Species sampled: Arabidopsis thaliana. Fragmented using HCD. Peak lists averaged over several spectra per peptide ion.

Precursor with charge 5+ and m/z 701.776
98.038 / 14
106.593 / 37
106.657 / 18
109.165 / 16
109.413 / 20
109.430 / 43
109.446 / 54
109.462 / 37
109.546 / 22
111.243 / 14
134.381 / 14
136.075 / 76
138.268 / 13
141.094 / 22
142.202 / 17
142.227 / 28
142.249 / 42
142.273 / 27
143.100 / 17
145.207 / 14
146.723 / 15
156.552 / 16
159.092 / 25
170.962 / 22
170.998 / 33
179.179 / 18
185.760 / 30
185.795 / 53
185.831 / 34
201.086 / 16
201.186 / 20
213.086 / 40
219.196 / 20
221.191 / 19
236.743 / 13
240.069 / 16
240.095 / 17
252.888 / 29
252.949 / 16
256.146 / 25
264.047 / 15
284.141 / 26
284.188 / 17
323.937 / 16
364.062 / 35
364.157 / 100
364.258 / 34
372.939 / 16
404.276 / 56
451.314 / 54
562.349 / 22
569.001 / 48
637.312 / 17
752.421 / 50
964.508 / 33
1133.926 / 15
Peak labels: 136.075 [Y immonium], 159.092 [W immonium], 404.276 [b1], 451.314 [y1], 562.349 [y2-NH3], 752.421 [b4], 964.508 [b6]
Top hit: [iTRAQ8plex]-VFSNPDVAAEVPWYGIEQEYTLLQK[iTRAQ8plex] (0.60)